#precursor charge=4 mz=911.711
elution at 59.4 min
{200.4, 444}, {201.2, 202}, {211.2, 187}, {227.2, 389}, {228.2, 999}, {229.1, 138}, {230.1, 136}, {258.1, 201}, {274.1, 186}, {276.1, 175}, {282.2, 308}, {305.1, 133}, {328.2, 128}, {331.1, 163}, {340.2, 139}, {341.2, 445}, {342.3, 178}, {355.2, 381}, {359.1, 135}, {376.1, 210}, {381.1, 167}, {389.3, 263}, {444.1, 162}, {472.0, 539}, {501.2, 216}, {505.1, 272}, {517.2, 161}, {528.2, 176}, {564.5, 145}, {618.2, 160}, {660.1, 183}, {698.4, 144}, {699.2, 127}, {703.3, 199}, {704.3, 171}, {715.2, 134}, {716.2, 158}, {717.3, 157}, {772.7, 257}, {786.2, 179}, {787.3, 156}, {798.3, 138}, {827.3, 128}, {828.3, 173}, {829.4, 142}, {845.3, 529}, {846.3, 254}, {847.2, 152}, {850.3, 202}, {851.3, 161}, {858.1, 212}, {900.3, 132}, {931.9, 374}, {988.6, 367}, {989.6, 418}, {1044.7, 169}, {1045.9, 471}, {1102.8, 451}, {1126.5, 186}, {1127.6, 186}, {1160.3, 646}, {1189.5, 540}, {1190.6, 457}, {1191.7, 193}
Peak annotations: y2 +EK at 276.1; y3 +I at 389.3; y4 +Q at 517.2; y5 +W at 703.3; y6 +F at 850.3; y9 +PEI at 1189.5; y16++ at 988.6; b2 +NI at 228.2; b3 +I at 341.2; b4 +C[Carbamidomethyl] at 501.2; b7 +SGA at 716.2; b8 +E at 845.3; b11 +PLA at 1126.5; b8-H2O at 827.3; b8 13C at 846.3; y9 13C at 1190.6
Candidates, best first:
1. NIIC[Carbamidomethyl]SGAEPLAVTDNLNFGNPEKPEIFWQIEK [99%]
Modifications: carbamidomethylation on C4 | Intensity explained: 33% | Bonds covered: 13 of 31 | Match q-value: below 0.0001 | Protein: Phosphoribosylformylglycinamidine synthase subunit PurL (purL, P12042) | Species: Bacillus subtilis | Neutral mass: 3642.815 Da

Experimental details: In terms of species, the sample is from Bacillus subtilis subsp. subtilis NCIB 3610 = ATCC 6051 = DSM 10. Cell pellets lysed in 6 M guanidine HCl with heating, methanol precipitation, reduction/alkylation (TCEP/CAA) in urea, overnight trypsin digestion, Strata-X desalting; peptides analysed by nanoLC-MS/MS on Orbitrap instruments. Conditions of this sample: strain: NCIB 3610; material: pellicle biofilm cells; time: 32 h. The enzyme used for digestion was trypsin. Fragmentation method: HCD. Fragment m/z values are accurate only to about 0.5.